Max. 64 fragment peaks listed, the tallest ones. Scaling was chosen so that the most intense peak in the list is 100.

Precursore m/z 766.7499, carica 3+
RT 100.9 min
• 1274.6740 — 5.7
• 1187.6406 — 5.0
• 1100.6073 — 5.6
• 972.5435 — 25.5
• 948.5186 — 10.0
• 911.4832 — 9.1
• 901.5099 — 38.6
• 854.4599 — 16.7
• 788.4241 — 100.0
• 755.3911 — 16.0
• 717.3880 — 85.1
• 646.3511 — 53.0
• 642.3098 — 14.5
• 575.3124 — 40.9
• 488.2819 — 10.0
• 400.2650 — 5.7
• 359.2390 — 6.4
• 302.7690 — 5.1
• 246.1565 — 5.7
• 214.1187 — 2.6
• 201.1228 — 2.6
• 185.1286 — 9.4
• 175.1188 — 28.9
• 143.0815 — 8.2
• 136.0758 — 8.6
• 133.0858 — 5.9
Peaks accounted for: 143.08: b2, 175.12: y1, 185.13: internal AL, 201.12: internal IS, 214.12: b3, 246.16: y2, 359.24: y3, 488.28: y4, 575.31: y5, 642.31: b7, 646.35: y6, 717.39: y7, 755.39: b8, 788.42: y8, 854.46: b9, 901.51: y9, 911.48: b10, 972.54: y10, 1100.61: y12, 1187.64: y13, 1274.67: y14
Shortlist:
1. AAAEEGLLVGISSGAALAAASELAR (confident, 99%)
Elemental formula: C98H168N28O35
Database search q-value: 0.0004

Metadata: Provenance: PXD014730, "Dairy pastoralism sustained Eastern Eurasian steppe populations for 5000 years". Experimental condition: organism: Homo sapiens (ancient); material: dental calculus; extract: demineralized, SP3 protein extraction. Cleaved with trypsin. Instrument for these spectra: Q Exactive.